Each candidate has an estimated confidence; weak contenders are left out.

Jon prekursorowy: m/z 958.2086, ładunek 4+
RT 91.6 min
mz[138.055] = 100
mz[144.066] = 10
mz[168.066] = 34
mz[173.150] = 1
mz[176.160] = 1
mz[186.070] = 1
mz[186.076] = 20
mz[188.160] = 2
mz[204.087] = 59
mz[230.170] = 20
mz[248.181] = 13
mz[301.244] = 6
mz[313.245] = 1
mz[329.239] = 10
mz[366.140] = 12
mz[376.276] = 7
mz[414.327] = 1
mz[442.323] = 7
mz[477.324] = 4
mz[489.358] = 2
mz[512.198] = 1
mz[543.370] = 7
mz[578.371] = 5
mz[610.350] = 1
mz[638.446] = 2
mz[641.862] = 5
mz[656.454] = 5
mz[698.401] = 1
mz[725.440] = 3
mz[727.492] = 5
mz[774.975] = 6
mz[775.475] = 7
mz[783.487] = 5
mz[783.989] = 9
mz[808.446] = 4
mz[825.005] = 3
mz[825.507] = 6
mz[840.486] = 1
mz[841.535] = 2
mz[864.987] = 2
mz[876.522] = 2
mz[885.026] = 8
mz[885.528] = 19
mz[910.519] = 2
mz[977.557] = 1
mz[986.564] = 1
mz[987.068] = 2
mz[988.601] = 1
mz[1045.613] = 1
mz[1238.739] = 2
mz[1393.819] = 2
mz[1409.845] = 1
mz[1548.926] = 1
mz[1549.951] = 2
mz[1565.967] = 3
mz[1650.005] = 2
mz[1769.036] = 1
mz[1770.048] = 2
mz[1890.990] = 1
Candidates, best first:
1) [TMT6plex]-VLTLANFTTK[TMT6plex] carrying about 2264 Da of N-glycan of unsettled composition: 0.90
Fragment ions:
376.276  y1+
477.324  y2+
578.371  y3+
725.440  y4+
910.519  y6+
329.239  b1+
442.323  b2+
543.370  b3+
656.454  b4+
727.492  b5+
841.535  b6+
988.601  b7+
638.446  b4-H2O+
301.244  a1+
414.327  a2+
138.055  HexNAc fragment oxonium
144.066  HexNAc fragment oxonium
168.066  HexNAc-2H2O oxonium
186.076  HexNAc-H2O oxonium
204.087  HexNAc oxonium
366.140  HexHexNAc oxonium
512.198  HexHexNAcFuc oxonium
783.487  Y0++
885.026  Y1++
986.564  Y2++
1565.967  Y0+
1769.036  Y1+
230.170  tag ion
783.989  Y0++ M+1
987.068  Y2++ M+1
1770.048  Y1+ M+1

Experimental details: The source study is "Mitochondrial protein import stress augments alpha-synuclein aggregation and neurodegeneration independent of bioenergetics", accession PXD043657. Species: Mus musculus. The sample: material: spinal cord, Triton X-100 insoluble fraction; extract: 0.5% Triton X-100 insoluble fraction. Digestion of the proteins employed trypsin. The spectra were recorded on Orbitrap Fusion Lumos.